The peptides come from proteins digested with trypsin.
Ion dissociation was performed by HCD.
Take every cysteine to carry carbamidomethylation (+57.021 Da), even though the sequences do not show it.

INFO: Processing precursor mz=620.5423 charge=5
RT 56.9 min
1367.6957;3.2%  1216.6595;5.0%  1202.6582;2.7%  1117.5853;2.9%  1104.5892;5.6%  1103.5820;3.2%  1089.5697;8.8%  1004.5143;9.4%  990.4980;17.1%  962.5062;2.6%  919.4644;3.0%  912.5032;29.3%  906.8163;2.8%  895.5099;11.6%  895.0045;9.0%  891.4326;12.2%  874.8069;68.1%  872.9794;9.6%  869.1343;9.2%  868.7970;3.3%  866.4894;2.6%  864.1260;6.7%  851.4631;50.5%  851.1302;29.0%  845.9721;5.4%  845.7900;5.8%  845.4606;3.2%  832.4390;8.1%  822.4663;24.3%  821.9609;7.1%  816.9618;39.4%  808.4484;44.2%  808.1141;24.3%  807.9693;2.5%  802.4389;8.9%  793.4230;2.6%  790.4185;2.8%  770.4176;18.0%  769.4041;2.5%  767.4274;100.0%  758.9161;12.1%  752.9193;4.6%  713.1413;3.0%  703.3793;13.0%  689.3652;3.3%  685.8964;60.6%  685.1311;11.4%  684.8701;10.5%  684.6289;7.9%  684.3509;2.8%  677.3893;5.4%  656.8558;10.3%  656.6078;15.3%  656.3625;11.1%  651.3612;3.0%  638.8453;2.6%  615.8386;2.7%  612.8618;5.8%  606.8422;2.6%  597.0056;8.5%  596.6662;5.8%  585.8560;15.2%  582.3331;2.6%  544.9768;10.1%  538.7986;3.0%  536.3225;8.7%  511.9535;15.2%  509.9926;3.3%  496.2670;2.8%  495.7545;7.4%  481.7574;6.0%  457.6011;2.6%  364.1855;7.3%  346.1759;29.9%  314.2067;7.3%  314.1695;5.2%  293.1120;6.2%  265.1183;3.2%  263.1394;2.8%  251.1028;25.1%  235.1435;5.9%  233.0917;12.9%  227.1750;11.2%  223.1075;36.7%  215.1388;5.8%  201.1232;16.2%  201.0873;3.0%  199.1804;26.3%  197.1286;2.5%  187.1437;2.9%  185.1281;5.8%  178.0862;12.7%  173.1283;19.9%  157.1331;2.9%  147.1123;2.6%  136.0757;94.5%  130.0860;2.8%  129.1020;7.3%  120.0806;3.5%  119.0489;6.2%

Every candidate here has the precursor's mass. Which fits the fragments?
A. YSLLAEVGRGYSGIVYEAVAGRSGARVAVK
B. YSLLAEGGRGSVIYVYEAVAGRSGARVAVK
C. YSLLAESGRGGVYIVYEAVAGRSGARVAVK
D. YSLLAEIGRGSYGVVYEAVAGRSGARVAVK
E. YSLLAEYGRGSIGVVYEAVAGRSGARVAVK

D: YSLLAEIGRGSYGVVYEAVAGRSGARVAVK. Matched b and y ions stand at 15 for A, 16 for B, 15 for C, 22 for D and 20 for E.

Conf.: 0.99
Assignments:
ion	m/z
y1	147.1123
y11++	536.3225
y12++	585.8560
y14++	685.8964
y14+++	457.6011
y15++	767.4274
y15+++	511.9535
y16++	816.9618
y16+++	544.9768
y17++	866.4894
y18++	895.0045
y18+++	597.0056
y19+++	651.3612
y23+++	770.4176
y24+++	808.1141
y25+++	851.1302
y26+++	874.8069
y27+++	912.5032
b2	251.1028
b3	364.1855
b13	1367.6957
b13++	684.3509
y1-H2O	129.1020
y1-NH3	130.0860
y13-NH3++	612.8618
y14-NH3++	677.3893
y15-NH3++	758.9161
y16-NH3++	808.4484
y24-H2O++	1202.6582
b2-H2O	233.0917
b3-H2O	346.1759
a2	223.1075
int(LA-CO)	157.1331
int(SL-CO)	173.1283
int(LA)	185.1281
int(LL-CO)	199.1804
int(AE)	201.0873
int(SL)	201.1232
int(LL)	227.1750
int(VY-CO)	235.1435
int(VY)	263.1394
int(YE-CO)	265.1183
int(YE)	293.1120
int(LAE)	314.1695
int(SLL)	314.2067
Y immonium	136.0757
y25+++ iso1	851.4631
y18++ iso1	895.5099